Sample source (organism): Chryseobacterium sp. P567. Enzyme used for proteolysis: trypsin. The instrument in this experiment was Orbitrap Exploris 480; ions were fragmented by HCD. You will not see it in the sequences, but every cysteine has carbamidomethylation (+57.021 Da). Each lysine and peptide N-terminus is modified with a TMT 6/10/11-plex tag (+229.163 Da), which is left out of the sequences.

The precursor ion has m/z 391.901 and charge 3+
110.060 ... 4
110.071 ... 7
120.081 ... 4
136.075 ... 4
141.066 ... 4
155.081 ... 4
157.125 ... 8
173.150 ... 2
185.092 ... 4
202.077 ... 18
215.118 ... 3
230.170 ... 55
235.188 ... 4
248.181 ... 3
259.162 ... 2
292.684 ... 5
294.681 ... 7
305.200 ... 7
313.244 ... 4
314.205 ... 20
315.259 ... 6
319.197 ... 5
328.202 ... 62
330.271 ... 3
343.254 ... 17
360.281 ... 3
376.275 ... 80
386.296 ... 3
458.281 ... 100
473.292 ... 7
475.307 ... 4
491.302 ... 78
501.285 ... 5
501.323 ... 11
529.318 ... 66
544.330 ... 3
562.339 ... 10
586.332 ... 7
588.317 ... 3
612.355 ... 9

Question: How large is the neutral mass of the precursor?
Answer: First m/z − 1.00728, then × 3: 1172.681 Da.

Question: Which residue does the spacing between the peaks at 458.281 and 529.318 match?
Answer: Here the gap is 71.037, a match for alanine (A) with its residue mass of 71.037.

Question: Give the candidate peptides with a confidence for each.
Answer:
- IDAT[-18.0106]ADK: 0.90

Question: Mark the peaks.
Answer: 458.281 [b2] | 376.275 [y1] | 491.302 [y2] | 529.318 [b3] | 230.170 [intact tag] | 343.254 [b1] | 501.323 [a3] | 562.339 [y3] | 612.355 [b4] | 473.292 [y2-H2O] | 315.259 [a1] | 155.081 [AT[-18.0106] internal] | 544.330 [y3-H2O]

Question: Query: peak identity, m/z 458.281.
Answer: m/z 458.281 is labelled b2, which refers to the first 2 residues (ID), charge 1+.

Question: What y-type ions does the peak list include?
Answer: y1, y2 and y3.

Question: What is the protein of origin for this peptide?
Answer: Uncharacterized protein (EG352_14535, A0A4U8VQ80, Chryseobacterium indologenes), residues 84 to 90 (other genes whose proteins hold it: 3).